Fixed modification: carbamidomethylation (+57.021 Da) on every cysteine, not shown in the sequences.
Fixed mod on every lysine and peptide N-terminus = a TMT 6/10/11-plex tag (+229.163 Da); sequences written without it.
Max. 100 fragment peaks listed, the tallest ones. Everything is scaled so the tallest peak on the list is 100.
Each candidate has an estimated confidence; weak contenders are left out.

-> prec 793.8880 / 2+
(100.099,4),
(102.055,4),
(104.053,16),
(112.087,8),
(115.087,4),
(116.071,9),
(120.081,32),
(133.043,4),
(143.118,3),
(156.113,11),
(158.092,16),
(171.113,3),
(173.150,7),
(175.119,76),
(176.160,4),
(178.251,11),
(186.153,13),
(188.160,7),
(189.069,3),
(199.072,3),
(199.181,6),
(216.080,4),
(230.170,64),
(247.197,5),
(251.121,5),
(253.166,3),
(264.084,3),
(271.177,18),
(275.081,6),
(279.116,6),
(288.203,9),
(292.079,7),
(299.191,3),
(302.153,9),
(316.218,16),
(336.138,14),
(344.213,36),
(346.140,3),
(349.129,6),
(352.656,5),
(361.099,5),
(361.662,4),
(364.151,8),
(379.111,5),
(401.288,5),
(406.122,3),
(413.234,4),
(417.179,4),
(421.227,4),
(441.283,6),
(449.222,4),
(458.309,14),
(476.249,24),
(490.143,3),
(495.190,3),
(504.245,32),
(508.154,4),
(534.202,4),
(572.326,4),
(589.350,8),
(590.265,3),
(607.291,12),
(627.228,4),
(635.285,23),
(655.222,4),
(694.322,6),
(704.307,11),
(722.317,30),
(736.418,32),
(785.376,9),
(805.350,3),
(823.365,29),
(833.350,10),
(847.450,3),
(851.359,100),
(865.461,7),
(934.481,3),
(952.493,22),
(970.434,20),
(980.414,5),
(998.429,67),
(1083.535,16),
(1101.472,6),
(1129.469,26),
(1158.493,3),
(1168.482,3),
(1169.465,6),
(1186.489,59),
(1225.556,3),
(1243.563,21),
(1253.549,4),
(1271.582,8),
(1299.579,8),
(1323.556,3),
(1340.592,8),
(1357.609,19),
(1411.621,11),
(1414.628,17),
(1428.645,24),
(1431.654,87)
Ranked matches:
  NCMSEFMGLIR (prob. 0.99)
Bond coverage: 10 of 10
Protein match: Homogentisate 1,2-dioxygenase (HGD, Q93099)
Residues: 337-347
Organism: Homo sapiens
Order taken from the database: none
Peak assignments: E immonium at 102.055; M immonium at 104.053; R-NH3 immonium at 112.087; F immonium at 120.081; C(cam) immonium at 133.043; int. GL-CO at 143.118; y1-NH3 at 158.092; int. GL at 171.113; y1 at 175.119; int. MG at 189.069; cleaved tag at 230.170; int. FM-CO at 251.121; int. CM-CO at 264.084; y2-NH3 at 271.177; int. FM at 279.116; y2 at 288.203; int. CM at 292.079; int. MGL at 302.153; a1 at 316.218; int. FMG at 336.138; b1 at 344.213; int. SEF-H2O at 346.140; int. CMS-H2O at 361.099; int. SEF at 364.151; int. CMS at 379.111; y3 at 401.288; y4-NH3 at 441.283; int. FMGL at 449.222; y4 at 458.309; a2 at 476.249; int. MSEF at 495.190; b2 at 504.245; int. CMSE at 508.154; y5-NH3 at 572.326; y5 at 589.350; a3 at 607.291; b3 at 635.285; a4 at 694.322; b4-H2O at 704.307; b4 at 722.317; y6 at 736.418; precursor-NH3 2+ at 785.376; a5 at 823.365; b5-H2O at 833.350; y7-H2O at 847.450; b5 at 851.359; y7 at 865.461; y8-H2O at 934.481; y8 at 952.493; a6 at 970.434; b6-H2O at 980.414; b6 at 998.429; y9 at 1083.535; a7 at 1101.472; b7 at 1129.469; a8 at 1158.493; b8-H2O at 1168.482; b8-NH3 at 1169.465; b8 at 1186.489; y10-H2O at 1225.556; y10 at 1243.563; a9 at 1271.582; b9 at 1299.579

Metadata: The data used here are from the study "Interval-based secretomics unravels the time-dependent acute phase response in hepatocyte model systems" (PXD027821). The sample derives from Homo sapiens. The sample: material: secretome (cell culture supernatant). Protease used: trypsin. Spectra from Q Exactive.